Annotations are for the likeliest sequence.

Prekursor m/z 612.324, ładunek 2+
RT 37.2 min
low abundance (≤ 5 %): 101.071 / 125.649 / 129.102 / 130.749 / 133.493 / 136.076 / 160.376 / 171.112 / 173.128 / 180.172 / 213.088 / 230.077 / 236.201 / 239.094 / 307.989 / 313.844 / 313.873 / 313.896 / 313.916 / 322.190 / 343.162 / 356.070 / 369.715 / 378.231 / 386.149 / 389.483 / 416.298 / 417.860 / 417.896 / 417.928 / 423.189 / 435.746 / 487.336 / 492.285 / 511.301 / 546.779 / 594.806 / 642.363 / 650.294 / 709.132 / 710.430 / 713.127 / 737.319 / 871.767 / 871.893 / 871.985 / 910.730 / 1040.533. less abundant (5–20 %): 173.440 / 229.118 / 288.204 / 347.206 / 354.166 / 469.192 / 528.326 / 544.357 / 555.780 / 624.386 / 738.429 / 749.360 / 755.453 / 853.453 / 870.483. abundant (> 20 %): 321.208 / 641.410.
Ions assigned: immonium Q at 101.071, a2 at 213.088, internal LD at 229.118, internal DN at 230.077, y2 at 288.204, y6²⁺ at 321.208, internal LDN at 343.162, b3 at 354.166, y7-NH3²⁺ at 369.715, y7²⁺ at 378.231, y3 at 416.298, y8²⁺ at 435.746, b4 at 469.192, y4 at 487.336, y9²⁺ at 492.285, y5 at 544.357, b10²⁺ at 546.779, y6-NH3 at 624.386, y6 at 641.410, b7 at 737.319, y7-NH3 at 738.429, y7 at 755.453, y8-NH3 at 853.453, y8 at 870.483
Possible sequences:
1. (pyro)-QELDNPGAKRI (high)
Explained intensity: 63% | Backbone bonds with an ion: 9 of 10 | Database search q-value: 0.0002 | From protein: X-ray repair cross-complementing protein 6 (XRCC6, P12956) | Measured neutral mass: 1222.633 Da | Residues the ladder does not order: Q1-E2

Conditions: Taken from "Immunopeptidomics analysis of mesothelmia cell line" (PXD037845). Derived from Homo sapiens. Was there a digestion step? No, the peptides were measured without protease treatment. What were the spectra measured on? Orbitrap Fusion.